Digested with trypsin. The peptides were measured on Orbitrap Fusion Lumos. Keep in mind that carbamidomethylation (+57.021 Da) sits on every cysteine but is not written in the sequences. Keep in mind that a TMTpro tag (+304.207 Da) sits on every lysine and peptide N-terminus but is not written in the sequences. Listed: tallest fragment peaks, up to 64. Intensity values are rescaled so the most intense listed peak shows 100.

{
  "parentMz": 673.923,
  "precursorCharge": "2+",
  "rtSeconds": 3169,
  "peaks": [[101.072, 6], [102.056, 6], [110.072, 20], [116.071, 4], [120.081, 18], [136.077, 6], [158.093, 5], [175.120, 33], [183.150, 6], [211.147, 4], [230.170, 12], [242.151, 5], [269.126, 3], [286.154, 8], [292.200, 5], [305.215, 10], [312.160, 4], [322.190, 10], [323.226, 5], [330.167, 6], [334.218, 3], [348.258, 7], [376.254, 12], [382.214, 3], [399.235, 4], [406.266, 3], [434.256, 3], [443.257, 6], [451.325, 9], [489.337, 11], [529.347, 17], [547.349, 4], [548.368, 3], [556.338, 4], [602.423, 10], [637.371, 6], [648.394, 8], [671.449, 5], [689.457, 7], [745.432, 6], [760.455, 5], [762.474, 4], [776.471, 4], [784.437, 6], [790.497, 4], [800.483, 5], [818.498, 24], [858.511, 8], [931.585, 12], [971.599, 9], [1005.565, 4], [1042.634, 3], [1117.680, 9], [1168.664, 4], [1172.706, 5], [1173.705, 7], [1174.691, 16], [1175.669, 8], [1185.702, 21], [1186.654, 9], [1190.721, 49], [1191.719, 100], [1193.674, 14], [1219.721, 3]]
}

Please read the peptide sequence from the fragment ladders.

The neutral mass of the precursor (m/z 673.923, 2+) is 1345.831 Da.

y ions, from the C-terminus, starting at water plus a proton (19.018):
y1 175.120: +156.102 = R
y 529.347: +354.227 = residues left unassigned
y 745.432: +216.085 = a gap that could be D + T, or E + S
y 858.511: +113.079 = L/I
y 971.599: +113.088 = L/I
Delta mass, final y ion to intact peptide (MH+): 375.24 = A with the terminal +304.21

The b-ion series, read from the N-terminus, with a start of 1.007 (one proton):
b1 376.254: +375.247 = A with the terminal +304.21
b2 489.337: +113.083 = L/I
b3 602.423: +113.086 = L/I
b4 689.457: +87.034 = S
b5 818.498: +129.041 = E
b6 931.585: +113.087 = L/I
Step from the final b ion to the whole peptide (MH+ - H2O): 397.24 = residues left unassigned

Between the cleavages of b 931.585 and y 175.120, by the precursor mass: 241.14 = a gap that could be L/I + Q

From these steps alone: ALLSEL<241.14>R. I and L are not distinguished.

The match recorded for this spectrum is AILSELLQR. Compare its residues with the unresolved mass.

The gap of 241.14 is LQ, calculated 241.143.
Total: 1345.825 Da calculated, 1345.831 Da from the precursor.

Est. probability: 0.99
Annotated peaks: 175.12 y1, 818.50 b5, 529.35 y4, 931.59 b6, 376.25 b1, 489.34 b2, 305.22 whole tag, 602.42 b3, 971.60 y8, 858.51 y7, 286.15 y2-NH3, 689.46 b4, 348.26 a1, 745.43 y6, 101.07 imm. Q, 102.06 imm. E, 330.17 internal LSE, 158.09 y1-NH3, 800.48 b5-H2O, 671.45 b4-H2O, 399.24 y3-NH3, 312.16 internal LSE-H2O